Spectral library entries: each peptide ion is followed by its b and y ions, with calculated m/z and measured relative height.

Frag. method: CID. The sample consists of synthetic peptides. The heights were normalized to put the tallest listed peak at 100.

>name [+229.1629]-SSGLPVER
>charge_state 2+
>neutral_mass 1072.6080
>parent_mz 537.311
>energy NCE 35
mass/charge;Abund;assignment
175.119;33;y(1)
250.645;1;y(4) 2+
304.162;2;y(2)
317.202;10;b(1)
379.214;1;y(7) 2+
403.230;1;y(3)
404.234;7;b(2)
461.256;19;b(3)
500.283;18;y(4)
574.340;100;b(4)
613.367;4;y(5)
670.388;12;y(6)
671.393;8;b(5)
757.420;24;y(7)
770.461;43;b(6)
899.504;68;b(7)

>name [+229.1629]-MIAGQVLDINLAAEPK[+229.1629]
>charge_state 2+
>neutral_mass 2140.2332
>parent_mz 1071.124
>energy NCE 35
mass/charge;Abund;assignment
361.211;9;b(1)
376.276;7;y(1)
473.328;100;y(2)
474.295;32;b(2)
545.332;13;b(3)
602.371;18;y(3)
673.408;19;y(4)
730.412;38;b(5)
744.445;20;y(5)
829.480;40;b(6)
857.529;11;y(6)
942.564;25;b(7)
971.572;28;y(7)
1084.656;30;y(8)
1170.675;31;b(9)
1199.683;19;y(9)
1284.718;19;b(10)
1312.767;25;y(10)
1397.802;22;b(11)
1411.836;12;y(11)
1468.839;21;b(12)
1539.894;19;y(12)
1596.916;10;y(13)
1667.953;11;y(14)
1668.919;53;b(14)
1781.037;4;y(15)

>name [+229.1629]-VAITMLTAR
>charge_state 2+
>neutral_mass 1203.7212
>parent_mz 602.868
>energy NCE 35
mass/charge;Abund;assignment
175.119;10;y(1)
230.648;90;y(4) 2+
246.156;6;y(2)
329.239;73;b(1)
347.204;6;y(3)
400.276;48;b(2)
460.288;5;y(4)
513.360;100;b(3)
591.328;7;y(5)
614.407;27;b(4)
692.376;29;y(6)
745.448;32;b(5)
805.460;19;y(7)
858.532;25;b(6)
876.497;54;y(8)
959.580;8;b(7)
1030.617;5;b(8)

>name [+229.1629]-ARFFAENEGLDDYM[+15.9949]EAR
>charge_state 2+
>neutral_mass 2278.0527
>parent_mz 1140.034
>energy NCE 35
mass/charge;Abund;assignment
685.297;40;y(5)
800.324;40;y(6)
951.525;20;b(6)
1065.568;10;b(7)
1194.610;20;b(8)
1328.542;10;y(11)
1479.743;100;b(11)
1594.770;100;b(12)

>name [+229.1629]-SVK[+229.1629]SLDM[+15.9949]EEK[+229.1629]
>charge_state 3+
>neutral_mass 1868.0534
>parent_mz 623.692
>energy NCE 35
mass/charge;Abund;assignment
376.276;14;y(1)
487.326;14;b(5) 2+
505.318;7;y(2)
544.839;100;b(6) 2+
747.400;7;b(9) 2+
781.396;14;y(4)

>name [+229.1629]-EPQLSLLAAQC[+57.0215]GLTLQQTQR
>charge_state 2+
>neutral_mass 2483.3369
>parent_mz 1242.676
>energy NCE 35
mass/charge;Abund;assignment
359.213;11;b(1)
404.225;3;y(3)
456.266;4;b(2)
532.284;8;y(4)
584.324;21;b(3)
660.342;14;y(5)
697.408;25;b(4)
702.357;1;y(12) 2+
737.875;2;y(13) 2+
773.426;17;y(6)
784.440;29;b(5)
794.417;3;y(14) 2+
874.474;36;y(7)
897.524;41;b(6)
951.017;1;y(17) 2+
987.558;6;y(8)
1010.608;64;b(7)
1015.047;2;y(18) 2+
1044.580;30;y(9)
1063.573;24;y(19) 2+
1081.646;57;b(8)
1152.683;37;b(9)
1204.610;42;y(10)
1280.741;18;b(10)
1332.669;46;y(11)
1403.706;87;y(12)
1440.772;12;b(11)
1474.743;100;y(13)
1497.793;6;b(12)
1587.827;60;y(14)
1610.877;20;b(13)
1700.911;26;y(15)
1711.925;8;b(14)
1787.943;38;y(16)
1825.009;6;b(15)
1901.027;17;y(17)
1953.068;7;b(16)

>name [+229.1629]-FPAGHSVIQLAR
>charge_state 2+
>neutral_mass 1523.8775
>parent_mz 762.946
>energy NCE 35
mass/charge;Abund;assignment
350.229;2;y(6) 2+
377.239;31;b(1)
413.724;5;b(6) 2+
463.258;2;b(7) 2+
474.291;2;b(2)
487.299;3;y(4)
490.785;1;y(9) 2+
519.800;5;b(8) 2+
526.304;1;y(10) 2+
545.328;5;b(3)
574.830;16;y(11) 2+
583.830;11;b(9) 2+
600.383;4;y(5)
602.350;5;b(4)
640.372;6;b(10) 2+
675.890;3;b(11) 2+
699.451;3;y(6)
739.409;3;b(5)
786.483;10;y(7)
826.441;3;b(6)
923.542;5;y(8)
925.509;4;b(7)
980.564;7;y(9)
1038.593;4;b(8)
1051.601;4;y(10)
1148.653;100;y(11)
1166.652;3;b(9)
1279.736;1;b(10)
1350.773;4;b(11)